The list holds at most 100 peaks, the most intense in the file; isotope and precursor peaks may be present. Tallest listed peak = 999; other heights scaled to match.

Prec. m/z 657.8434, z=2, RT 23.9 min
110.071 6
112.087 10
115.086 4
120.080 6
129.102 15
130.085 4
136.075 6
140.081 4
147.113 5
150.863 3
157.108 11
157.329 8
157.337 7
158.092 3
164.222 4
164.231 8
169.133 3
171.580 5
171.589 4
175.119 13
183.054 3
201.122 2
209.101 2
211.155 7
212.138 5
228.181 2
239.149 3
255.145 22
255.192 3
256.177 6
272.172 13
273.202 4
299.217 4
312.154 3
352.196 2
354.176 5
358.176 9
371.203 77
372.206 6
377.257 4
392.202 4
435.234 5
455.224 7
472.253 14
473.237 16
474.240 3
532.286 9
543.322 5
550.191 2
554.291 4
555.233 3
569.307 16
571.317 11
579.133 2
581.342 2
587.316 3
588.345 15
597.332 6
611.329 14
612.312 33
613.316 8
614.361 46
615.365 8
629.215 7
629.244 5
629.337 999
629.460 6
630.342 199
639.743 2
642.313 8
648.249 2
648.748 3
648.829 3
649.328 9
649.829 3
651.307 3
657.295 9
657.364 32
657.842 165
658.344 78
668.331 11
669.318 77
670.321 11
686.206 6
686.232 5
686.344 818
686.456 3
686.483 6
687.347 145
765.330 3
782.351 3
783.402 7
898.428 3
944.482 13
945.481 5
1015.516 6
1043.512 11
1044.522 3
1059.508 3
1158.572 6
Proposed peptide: RVDTVDPPYPR - 0.99
Modifications: none; Calculated mass: 1313.6728 Da; Matched intensity: 89%; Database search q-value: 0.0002; Taxon: Homo sapiens
Matched peaks: 112.087 -> Imm-R-NH3, 136.075 -> Imm-Y, 157.108 -> y1-H2O, 158.092 -> y1-NH3, 175.119 -> y1, 201.122 -> int. TV, 228.181 -> a2, 239.149 -> b2-NH3, 255.145 -> y2-NH3, 256.177 -> b2, 272.172 -> y2, 312.154 -> int. VDP, 354.176 -> b3-NH3, 358.176 -> int. PPY, 371.203 -> b3, 372.206 -> b3 isotope, 392.202 -> b7++, 435.234 -> y3, 455.224 -> b4-NH3, 472.253 -> b4, 532.286 -> y4, 543.322 -> a5, 554.291 -> b5-NH3, 571.317 -> b5, 612.312 -> y5-NH3, 613.316 -> y5-NH3 isotope, 629.337 -> y5, 630.342 -> y5 isotope, 649.328 -> precursor-NH3++, 649.829 -> precursor-NH3++ isotope, 657.842 -> precursor++, 658.344 -> precursor++ isotope, 668.331 -> b6-H2O, 669.318 -> b6-NH3, 670.321 -> b6-NH3 isotope, 686.344 -> b6, 687.347 -> b6 isotope, 783.402 -> b7, 944.482 -> y8, 945.481 -> y8 isotope, 1015.516 -> a9, 1043.512 -> b9, 1044.522 -> b9 isotope, 1059.508 -> y9, 1158.572 -> y10

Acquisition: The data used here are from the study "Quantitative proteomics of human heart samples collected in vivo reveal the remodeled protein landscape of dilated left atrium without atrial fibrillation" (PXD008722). Sample species: Homo sapiens. Experimental condition: material: right atrium biopsy; clinical group: mitral valve regurgitation; fraction: 11. The protease here was trypsin. Mass spectrometer Q Exactive, fragmentation HCD.